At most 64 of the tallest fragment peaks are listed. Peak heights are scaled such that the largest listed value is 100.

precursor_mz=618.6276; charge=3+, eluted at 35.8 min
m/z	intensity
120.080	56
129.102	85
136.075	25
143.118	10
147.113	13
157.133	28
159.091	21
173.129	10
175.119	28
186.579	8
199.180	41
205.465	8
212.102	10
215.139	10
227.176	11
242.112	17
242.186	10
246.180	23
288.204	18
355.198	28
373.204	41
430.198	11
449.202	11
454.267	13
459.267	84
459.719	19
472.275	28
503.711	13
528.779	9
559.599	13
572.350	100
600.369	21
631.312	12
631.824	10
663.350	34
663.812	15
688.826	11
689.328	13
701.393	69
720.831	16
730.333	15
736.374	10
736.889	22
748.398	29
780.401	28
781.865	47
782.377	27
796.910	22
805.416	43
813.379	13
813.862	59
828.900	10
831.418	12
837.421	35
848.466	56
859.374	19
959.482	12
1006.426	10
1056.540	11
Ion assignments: y1 +R = 175.119, y2 +L = 288.204, y4 +GN = 459.267, y5 +I = 572.350, y6 +E = 701.393, y7 +F = 848.466, b2 +LK = 242.186, b7 = 730.333, b8 +E = 859.374, b8^2 = 430.198, b9 +M(+15.99) = 1006.426, b9^2 = 503.711, imm. F = 120.080
Best candidate: LKDSDGNEM(+15.99)FEIGNLR, probability 99%
Mods: oxidation on M9
Chemical formula: C77H124N22O29S
Calculated mass: 1852.8625 Da
Error: -0.8 ppm
Intensity explained: 33%
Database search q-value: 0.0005
Source protein: Putative RNA polymerase II transcriptional coactivator (T13F2.2, Q94045)
Position in protein: 54-69
Neutral mass: 1852.861 Da
Residues whose order the peaks leave open: L1-K2, D3-N7, G13-N14

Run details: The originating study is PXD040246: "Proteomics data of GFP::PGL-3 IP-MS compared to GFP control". Sample organism: Caenorhabditis elegans. Conditions of this sample: material: embryos; treatment: heat stress (26 °C); extract: GFP-Trap immunoprecipitation. Proteins were digested with trypsin. Peptides were fragmented with HCD and the spectra were recorded on Orbitrap Exploris 480.